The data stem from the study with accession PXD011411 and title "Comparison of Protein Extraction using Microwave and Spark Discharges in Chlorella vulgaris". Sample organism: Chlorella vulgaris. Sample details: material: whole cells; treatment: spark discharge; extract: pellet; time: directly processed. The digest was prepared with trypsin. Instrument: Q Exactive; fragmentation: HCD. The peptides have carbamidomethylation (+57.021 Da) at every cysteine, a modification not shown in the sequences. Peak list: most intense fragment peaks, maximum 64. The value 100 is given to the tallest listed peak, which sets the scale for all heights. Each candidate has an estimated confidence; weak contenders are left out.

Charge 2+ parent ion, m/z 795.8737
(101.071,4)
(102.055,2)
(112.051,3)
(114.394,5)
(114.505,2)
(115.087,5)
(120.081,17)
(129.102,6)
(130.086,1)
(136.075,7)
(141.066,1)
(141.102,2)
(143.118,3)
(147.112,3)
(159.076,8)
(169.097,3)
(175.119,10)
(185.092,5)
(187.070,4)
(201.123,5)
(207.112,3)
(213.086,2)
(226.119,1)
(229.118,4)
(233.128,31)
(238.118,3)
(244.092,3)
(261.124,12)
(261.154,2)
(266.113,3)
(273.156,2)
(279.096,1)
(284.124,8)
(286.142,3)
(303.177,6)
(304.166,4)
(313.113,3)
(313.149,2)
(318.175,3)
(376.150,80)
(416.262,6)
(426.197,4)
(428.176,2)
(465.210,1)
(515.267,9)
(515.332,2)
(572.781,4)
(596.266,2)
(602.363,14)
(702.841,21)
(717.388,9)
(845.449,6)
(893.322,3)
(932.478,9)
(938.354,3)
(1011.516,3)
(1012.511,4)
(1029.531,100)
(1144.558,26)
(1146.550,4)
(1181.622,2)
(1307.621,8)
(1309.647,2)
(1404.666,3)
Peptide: DAPYDPSQDSVLQR, probability 99%
Formula: C67H103N19O26
Calculated mass: 1589.7322 Da
Mass error: +0.4 ppm
Matched intensity: 80%
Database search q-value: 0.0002
Protein match: V-type proton ATPase subunit F (D9Q98_008763, A0A9D4YUJ4)
Residues: 97-110
Precursor neutral mass: 1589.733 Da
Assignments: y1 (175.119), y2 (303.177), y3 (416.262), y4 (515.332), y5 (602.363), y6 (717.388), y7 (845.449), y8 (932.478), y9 (1029.531), y9++ (515.267), y10 (1144.558), y10++ (572.781), y11 (1307.621), y12 (1404.666), y12++ (702.841), b2 (187.070), b3 (284.124), y9-H2O (1011.516), y9-NH3 (1012.511), b3-H2O (266.113), a2 (159.076), int AP-CO (141.102), int AP (169.097), int PS (185.092), int DP (213.086), int PY-CO (233.128), int QD (244.092), int PY (261.124), int YD (279.096), int PSQ (313.149), int PYD (376.150), int DPSQ (428.176), imm. Q (101.071), imm. Y (136.075)